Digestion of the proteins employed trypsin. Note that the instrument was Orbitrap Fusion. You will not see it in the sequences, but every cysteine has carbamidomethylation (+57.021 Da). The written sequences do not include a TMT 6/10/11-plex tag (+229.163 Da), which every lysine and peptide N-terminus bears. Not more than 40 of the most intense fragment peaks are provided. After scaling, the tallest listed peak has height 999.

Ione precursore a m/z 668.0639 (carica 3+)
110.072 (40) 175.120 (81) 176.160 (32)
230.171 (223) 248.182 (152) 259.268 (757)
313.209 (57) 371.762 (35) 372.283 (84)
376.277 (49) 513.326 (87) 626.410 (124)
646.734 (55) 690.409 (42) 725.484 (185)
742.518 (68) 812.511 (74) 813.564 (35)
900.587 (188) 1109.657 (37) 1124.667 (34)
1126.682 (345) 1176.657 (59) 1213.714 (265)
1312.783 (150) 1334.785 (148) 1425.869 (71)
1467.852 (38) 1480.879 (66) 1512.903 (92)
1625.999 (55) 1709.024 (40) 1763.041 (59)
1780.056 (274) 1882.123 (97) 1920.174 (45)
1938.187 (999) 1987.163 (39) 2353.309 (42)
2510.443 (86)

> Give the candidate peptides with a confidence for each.
#1 M[Oxidation]ISIVSPESAPIKR - confident, 99%

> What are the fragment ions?
y1 175.12, y4 742.52, y4^2 371.76, y6 900.59, y8 1126.68, y9 1213.71, y10 1312.78, y11 1425.87, y12 1512.90, y13 1626.00, b4 690.41, y4-NH3 725.48, y8-NH3 1109.66, b3-CH4SO 513.33, b4-CH4SO 626.41, b6-CH4SO 812.51, parent-CH4SO^3 646.73, intact tag 230.17